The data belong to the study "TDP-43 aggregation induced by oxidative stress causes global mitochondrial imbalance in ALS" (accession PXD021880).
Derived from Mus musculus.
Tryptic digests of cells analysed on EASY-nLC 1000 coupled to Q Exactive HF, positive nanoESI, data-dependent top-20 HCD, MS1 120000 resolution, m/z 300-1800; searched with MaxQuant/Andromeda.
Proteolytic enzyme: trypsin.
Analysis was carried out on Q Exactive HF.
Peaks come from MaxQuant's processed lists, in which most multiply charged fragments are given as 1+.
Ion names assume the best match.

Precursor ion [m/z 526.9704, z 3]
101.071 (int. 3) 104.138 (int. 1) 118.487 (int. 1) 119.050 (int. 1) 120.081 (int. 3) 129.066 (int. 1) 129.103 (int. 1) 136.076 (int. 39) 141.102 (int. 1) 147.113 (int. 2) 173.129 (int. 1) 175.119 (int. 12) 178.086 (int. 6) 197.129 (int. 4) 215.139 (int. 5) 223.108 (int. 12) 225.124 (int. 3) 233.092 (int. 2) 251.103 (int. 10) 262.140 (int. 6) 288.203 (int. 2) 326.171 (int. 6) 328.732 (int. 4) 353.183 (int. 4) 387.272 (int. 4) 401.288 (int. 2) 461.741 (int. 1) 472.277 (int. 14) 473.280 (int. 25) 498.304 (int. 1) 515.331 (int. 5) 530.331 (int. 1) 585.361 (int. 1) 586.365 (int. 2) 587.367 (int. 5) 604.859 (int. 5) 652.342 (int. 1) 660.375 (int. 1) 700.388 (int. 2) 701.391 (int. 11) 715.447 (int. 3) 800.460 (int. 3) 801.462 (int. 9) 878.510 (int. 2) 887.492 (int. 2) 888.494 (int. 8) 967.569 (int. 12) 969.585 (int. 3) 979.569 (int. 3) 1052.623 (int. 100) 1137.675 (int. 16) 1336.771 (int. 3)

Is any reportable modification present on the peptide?
No, none to report.

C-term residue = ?
Arginine [R].

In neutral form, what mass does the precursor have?
First m/z − 1.00728, then × 3: 1577.889 Da.

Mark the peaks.
175.12 = y1; 288.20 = y2; 387.27 = y3; 328.73 = y5²⁺; 969.59 = y8; 1137.68 = y10; 604.86 = y11²⁺; 1336.77 = y12; 660.38 = y12-NH3²⁺; 225.12 = b2-H2O; 353.18 = b3-H2O; 215.14 = a2; 101.07 = Imm-Q

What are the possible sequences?
EIQAPAPTDIRVLR, very strong

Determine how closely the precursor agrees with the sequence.
Error in ppm: +0.3 (calculated m/z 526.9703).

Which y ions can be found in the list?
y1, y2, y3, y5, y8, y10, y11 and y12.